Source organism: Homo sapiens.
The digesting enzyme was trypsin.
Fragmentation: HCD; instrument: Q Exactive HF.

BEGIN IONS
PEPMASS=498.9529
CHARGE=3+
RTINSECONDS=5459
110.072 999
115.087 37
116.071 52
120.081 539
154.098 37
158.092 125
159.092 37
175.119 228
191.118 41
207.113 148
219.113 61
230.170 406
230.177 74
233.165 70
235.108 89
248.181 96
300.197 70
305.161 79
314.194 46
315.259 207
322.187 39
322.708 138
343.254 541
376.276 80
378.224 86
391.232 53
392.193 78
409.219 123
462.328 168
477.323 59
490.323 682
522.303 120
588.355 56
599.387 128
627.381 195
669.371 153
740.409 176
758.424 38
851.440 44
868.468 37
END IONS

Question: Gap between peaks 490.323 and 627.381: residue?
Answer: The interval measures 137.058 and matches histidine (H), residue mass 137.059.

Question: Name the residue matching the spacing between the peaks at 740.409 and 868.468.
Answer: Observed difference: 128.059. Matching residue: glutamine (Q). Residue mass: 128.059.

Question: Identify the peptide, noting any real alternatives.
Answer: (+229.16)-LFHQAFISFR (prob. 99%)

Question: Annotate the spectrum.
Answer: 175.119 [y1], 322.187 [y2], 409.219 [y3], 522.303 [y4], 669.371 [y5], 740.409 [y6], 868.468 [y7], 343.254 [b1], 490.323 [b2], 627.381 [b3], 314.194 [b3++], 378.224 [b4++], 158.092 [y1-NH3], 305.161 [y2-NH3], 392.193 [y3-NH3], 851.440 [y7-NH3], 315.259 [a1], 462.328 [a2], 599.387 [a3], 191.118 [AF-CO internal], 207.113 [SF-CO internal], 219.113 [AF internal], 235.108 [SF internal], 110.072 [immonium H], 120.081 [immonium F], 230.170 [intact tag]

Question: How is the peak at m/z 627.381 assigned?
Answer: The signal at m/z 627.381 corresponds to b3, namely the first 3 residues (LFH), charge 1+.